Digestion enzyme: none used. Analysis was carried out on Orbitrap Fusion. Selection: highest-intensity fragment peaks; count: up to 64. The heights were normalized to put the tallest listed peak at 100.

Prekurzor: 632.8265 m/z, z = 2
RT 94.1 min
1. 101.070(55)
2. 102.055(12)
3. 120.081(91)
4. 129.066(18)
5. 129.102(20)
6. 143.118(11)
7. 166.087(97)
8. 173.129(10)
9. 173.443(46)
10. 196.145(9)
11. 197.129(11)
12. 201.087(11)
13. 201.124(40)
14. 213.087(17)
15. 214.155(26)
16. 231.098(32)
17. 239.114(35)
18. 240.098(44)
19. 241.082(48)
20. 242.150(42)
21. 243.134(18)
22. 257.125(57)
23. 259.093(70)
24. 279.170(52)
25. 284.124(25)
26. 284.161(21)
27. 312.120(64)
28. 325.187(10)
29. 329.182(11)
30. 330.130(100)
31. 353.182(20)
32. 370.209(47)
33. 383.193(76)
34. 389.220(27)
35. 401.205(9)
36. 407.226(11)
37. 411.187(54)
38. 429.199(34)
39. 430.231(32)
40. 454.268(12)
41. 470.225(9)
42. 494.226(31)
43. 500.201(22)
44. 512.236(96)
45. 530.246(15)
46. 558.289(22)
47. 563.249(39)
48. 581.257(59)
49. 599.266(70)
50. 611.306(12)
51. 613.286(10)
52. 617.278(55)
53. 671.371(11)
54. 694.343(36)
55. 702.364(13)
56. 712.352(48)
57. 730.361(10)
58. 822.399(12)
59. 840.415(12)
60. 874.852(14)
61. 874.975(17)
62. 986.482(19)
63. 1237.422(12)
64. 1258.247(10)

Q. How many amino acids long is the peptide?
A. Residue count: 11.

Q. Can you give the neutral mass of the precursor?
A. Multiplying (m/z − 1.00728) by 2 gives a neutral mass of 1263.638 Da.

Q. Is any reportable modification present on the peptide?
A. No, there is none to report.

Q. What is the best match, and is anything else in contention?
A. EEAVTSIQQLF [confident, 99%]

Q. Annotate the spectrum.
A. 166.087: y1+; 279.170: y2+; 407.226: y3+; 259.093: b2+; 330.130: b3+; 429.199: b4+; 530.246: b5+; 617.278: b6+; 730.361: b7+; 986.482: b9+; 389.220: y3-H2O+; 241.082: b2-H2O+; 312.120: b3-H2O+; 411.187: b4-H2O+; 512.236: b5-H2O+; 599.266: b6-H2O+; 712.352: b7-H2O+; 840.415: b8-H2O+; 102.055: a1+; 231.098: a2+; 401.205: a4+; 702.364: a7+; 173.129: int VT-CO; 201.087: int EA; 201.124: int VT; 214.155: int IQ-CO; 242.150: int IQ; 257.125: int QQ; 329.182: int SIQ; 370.209: int IQQ; 430.231: int TSIQ; 101.070: imm. Q; 120.081: imm. F

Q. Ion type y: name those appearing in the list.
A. y1, y2 and y3.

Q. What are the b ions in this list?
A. b2, b3, b4, b5, b6, b7 and b9.